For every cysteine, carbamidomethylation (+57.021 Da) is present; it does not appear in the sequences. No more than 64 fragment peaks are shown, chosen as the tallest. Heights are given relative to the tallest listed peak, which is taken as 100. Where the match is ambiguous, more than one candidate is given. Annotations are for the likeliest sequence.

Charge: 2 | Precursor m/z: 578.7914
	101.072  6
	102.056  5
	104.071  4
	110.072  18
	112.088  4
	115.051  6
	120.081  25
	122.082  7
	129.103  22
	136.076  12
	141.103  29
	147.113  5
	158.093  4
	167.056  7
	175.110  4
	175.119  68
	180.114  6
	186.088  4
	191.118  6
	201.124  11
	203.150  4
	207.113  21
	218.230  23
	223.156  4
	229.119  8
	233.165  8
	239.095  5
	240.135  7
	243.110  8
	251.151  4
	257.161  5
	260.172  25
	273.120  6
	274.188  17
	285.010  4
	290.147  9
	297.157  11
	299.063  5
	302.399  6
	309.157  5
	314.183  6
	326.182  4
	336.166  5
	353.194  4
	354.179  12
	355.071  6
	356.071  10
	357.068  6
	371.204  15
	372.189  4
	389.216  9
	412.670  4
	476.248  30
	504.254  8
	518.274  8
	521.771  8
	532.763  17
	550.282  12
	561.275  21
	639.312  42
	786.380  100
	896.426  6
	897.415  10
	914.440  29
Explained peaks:
* 786.380 = y6
* 175.119 = y1
* 639.312 = y5
* 476.248 = y4
* 914.440 = y7
* 120.081 = imm F
* 371.204 = b2
* 354.179 = b2-NH3
* 136.076 = imm Y
* 897.415 = y7-NH3
* 389.216 = y3
* 290.147 = y2
* 518.274 = b3
* 101.072 = imm Q
* 273.120 = y2-NH3
* 896.426 = y7-H2O
* 158.093 = y1-NH3
* 353.194 = b2-H2O
* 112.088 = imm R-NH3
* 372.189 = y3-NH3
Candidate peptides:
* K(gg)QFYSVDR (very strong, 99%)
Elemental formula: C51H77N15O16; Theoretical neutral mass: 1155.5673 Da; Precursor mass error: +0.8 ppm; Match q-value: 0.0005

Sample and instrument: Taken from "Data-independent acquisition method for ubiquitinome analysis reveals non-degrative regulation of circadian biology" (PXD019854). Origin (species): Homo sapiens. The sample: strain: U2OS; material: cells; treatment: MG132 (proteasome inhibitor); dose: 10 µM; time: 4 h; medium: DMEM with 10% fetal bovine serum; extract: diGly (K-ε-GG) antibody enrichment; fraction: pool P2. The protease here was trypsin. Acquired on Q Exactive with HCD.